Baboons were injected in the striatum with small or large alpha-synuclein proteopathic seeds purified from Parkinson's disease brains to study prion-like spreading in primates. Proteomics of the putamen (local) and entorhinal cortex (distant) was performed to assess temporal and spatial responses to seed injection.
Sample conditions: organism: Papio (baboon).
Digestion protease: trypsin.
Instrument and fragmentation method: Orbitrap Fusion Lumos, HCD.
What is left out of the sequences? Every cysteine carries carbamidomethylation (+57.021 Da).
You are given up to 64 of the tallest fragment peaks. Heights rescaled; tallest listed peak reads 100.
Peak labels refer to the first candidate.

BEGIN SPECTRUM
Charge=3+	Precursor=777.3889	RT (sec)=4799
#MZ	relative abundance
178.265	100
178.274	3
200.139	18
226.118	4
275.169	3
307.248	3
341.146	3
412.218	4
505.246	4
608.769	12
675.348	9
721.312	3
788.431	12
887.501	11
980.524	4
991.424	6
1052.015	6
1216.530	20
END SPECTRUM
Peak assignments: 275.169: y2 +QK | 991.424: y8 | 1216.530: y10 +PQ | 608.769: y10^2 | 1052.015: y18^2 | 200.139: a2 | 341.146: int. PQD | 505.246: int. PPYF | 675.348: int. PPYFVA
Best hit: NIPPYFVALVPQDEELDDQK [weak, 60%]
Precursor neutral mass: 2329.145 Da